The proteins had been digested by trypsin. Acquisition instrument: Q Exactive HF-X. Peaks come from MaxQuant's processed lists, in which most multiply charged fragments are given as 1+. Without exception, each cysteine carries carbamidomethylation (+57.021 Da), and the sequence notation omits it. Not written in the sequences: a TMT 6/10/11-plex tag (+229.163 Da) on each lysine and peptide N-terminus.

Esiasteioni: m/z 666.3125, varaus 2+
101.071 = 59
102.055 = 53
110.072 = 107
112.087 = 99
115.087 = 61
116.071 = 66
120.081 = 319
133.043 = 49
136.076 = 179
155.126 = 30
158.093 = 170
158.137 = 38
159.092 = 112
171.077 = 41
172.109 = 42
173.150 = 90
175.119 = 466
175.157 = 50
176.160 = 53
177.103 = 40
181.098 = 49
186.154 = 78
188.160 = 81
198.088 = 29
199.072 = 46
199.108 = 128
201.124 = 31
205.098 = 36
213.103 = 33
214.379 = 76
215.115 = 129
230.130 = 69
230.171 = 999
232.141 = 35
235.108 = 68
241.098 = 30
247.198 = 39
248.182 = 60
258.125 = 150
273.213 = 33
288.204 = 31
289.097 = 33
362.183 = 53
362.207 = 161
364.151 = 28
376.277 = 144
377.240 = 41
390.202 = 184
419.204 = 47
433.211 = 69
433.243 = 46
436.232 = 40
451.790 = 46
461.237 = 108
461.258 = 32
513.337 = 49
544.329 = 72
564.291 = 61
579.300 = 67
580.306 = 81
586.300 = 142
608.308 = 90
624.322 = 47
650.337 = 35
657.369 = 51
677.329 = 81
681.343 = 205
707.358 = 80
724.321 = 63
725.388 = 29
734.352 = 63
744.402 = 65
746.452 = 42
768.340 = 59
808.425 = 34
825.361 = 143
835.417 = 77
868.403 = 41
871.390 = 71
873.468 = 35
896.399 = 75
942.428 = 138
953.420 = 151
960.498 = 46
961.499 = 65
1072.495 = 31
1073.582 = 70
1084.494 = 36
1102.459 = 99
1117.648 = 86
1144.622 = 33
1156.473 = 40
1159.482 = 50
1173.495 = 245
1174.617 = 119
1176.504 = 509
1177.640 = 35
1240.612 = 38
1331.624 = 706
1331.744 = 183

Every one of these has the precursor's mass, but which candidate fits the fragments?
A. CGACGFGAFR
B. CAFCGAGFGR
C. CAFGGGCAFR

B
b and y ion matches: 3 for A, 14 for B and 7 for C.

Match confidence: 0.99
Marked peaks:
cleaved tag 230.171
precursor 1331.624
y1 175.119
imm(F) 120.081
b1 390.202
y1-NH3 158.093
a1 362.207
b7 953.420
b5 825.361
y9 942.428
y2-NH3 215.115
b2 461.237
imm(R-NH3) 112.087
b3 608.308
b6 896.399
y8 871.390
y7 724.321
y6 564.291
b4 768.340
y3-NH3 362.183
imm(C(cam)) 133.043
y4-NH3 419.204
a2 433.243
a6 868.403
y4 436.232
y2 232.141
CGA internal 289.097